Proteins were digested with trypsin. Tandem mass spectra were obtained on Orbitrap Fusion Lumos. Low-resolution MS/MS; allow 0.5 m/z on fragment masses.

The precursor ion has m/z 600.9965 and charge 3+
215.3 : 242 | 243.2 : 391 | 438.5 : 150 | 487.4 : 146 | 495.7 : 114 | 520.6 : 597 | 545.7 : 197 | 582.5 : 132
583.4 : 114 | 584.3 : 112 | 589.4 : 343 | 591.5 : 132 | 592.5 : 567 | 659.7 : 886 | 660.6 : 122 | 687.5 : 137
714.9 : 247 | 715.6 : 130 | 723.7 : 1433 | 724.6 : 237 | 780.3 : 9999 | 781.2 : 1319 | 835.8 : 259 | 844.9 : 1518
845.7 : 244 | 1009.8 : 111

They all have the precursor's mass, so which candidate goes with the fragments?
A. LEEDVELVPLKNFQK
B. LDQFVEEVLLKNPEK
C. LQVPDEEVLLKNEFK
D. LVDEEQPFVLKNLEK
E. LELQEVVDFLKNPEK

Candidate E. The counts of b and y ions that match are 5 for A, 3 for B, 4 for C, 2 for D and 10 for E.

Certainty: 99%
Fragment assignments:
a2 215.3
b2 243.2
y13^3 520.6
y11^2 659.7
y12^2 723.7
y13^2 780.3
y14^2 844.9